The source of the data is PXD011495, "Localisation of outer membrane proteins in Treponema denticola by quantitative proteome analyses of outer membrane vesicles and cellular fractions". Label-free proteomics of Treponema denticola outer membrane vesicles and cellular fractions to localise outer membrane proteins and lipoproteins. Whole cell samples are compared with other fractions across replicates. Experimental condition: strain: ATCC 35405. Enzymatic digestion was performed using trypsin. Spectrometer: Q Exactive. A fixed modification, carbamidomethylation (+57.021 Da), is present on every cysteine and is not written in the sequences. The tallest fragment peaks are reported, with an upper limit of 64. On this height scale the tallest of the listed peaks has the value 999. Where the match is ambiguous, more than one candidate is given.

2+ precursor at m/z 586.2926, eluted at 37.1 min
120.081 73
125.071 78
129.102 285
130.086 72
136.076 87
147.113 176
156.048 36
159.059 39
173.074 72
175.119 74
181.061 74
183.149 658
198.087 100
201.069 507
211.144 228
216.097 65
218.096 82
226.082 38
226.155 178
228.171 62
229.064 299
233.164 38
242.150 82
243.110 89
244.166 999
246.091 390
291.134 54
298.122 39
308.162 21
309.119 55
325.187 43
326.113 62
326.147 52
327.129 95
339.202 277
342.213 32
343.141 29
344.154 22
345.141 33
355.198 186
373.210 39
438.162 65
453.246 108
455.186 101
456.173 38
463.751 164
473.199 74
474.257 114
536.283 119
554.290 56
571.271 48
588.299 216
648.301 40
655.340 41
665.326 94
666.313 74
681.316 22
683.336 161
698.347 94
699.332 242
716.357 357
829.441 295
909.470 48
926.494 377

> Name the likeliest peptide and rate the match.
MNPLQNTEPK, probability 99%

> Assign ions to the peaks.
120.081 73 none
125.071 78 none
129.102 285 y1-18
130.086 72 y1-17
136.076 87 none
147.113 176 y1
156.048 36 none
159.059 39 none
173.074 72 none
175.119 74 none
181.061 74 none
183.149 658 int(PL-28)
198.087 100 int(NT-18)
201.069 507 none
211.144 228 int(PL)
216.097 65 int(NT)
218.096 82 a2
226.082 38 none
226.155 178 y2-18
228.171 62 none
229.064 299 b2-17
233.164 38 none
242.150 82 int(LQ)
243.110 89 int(QN)
244.166 999 y2
246.091 390 b2
291.134 54 none
298.122 39 none
308.162 21 none
309.119 55 none
325.187 43 int(NPL)
326.113 62 b3-17
326.147 52 int(QNT-18)
327.129 95 int(NTE-18)
339.202 277 int(PLQ)
342.213 32 none
343.141 29 b3
344.154 22 int(QNT)
345.141 33 int(NTE)
355.198 186 y3-18
373.210 39 y3
438.162 65 none
453.246 108 int(NPLQ)
455.186 101 none
456.173 38 none
463.751 164 y8^2
473.199 74 int(QNTE)
474.257 114 y4
536.283 119 none
554.290 56 int(PLQNT)
571.271 48 y5-17
588.299 216 y5
648.301 40 none
655.340 41 none
665.326 94 none
666.313 74 none
681.316 22 none
683.336 161 int(PLQNTE)
698.347 94 y6-18
699.332 242 y6-17
716.357 357 y6
829.441 295 y7
909.470 48 y8-17
926.494 377 y8

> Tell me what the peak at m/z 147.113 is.
m/z 147.113 is y1: the last residue (K), charge 1+.